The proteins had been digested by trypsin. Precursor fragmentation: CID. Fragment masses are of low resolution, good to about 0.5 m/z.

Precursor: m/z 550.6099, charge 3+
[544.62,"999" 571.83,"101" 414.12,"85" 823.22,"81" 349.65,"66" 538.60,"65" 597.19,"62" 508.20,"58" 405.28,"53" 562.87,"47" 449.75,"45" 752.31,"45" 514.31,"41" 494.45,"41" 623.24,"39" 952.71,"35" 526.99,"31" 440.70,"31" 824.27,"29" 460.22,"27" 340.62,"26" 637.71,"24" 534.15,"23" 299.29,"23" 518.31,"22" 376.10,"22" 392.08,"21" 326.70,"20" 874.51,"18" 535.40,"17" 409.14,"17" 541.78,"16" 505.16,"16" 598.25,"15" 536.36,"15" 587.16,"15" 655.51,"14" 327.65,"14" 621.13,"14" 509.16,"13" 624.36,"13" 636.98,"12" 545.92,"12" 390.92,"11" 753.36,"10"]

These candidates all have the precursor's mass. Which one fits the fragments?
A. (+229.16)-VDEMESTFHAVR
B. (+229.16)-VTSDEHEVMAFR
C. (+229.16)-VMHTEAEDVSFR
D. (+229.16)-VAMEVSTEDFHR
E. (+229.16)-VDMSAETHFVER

(+229.16)-VMHTEAEDVSFR, listed as C.

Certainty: confident
Peak annotations: 299.29 b3^2; 349.65 b4^2; 392.08 y3-17; 414.12 b5^2; 440.70 b6-18^2; 449.75 b6^2; 460.22 b2; 508.20 y4; 509.16 y4 13C; 514.31 b7^2; 544.62 precursor-18^3; 571.83 b8^2; 597.19 b3; 598.25 b3 13C; 623.24 y5; 624.36 y5 13C; 752.31 y6; 753.36 y6 13C; 823.22 y7; 824.27 y7 13C